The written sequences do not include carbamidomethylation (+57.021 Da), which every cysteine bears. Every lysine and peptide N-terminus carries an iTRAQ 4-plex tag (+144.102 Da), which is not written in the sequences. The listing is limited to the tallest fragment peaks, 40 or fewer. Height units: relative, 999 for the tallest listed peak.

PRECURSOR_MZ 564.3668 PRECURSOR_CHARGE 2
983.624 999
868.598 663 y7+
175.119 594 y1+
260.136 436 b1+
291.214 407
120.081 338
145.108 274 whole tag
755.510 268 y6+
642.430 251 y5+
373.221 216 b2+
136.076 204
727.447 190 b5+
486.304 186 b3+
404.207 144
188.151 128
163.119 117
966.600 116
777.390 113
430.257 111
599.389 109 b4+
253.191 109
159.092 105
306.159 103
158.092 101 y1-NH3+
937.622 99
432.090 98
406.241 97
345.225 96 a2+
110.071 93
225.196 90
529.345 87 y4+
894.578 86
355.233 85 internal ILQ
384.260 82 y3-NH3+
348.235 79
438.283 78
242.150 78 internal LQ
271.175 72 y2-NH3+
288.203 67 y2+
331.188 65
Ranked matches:
1) N[Deamidated]LILQLLR | 99%
Elemental formula: C49[13C]3H94N13[15N]O13
Calculated monoisotopic mass: 1126.7196 Da
Precursor mass error: -0.5 ppm
Matched intensity: 51%
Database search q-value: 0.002
Precursor neutral mass: 1126.719 Da
Order not shown by the fragments: none

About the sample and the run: The sample was sourced from Mus musculus. Cleavage enzyme: trypsin. Mass spectrometer: Q Exactive.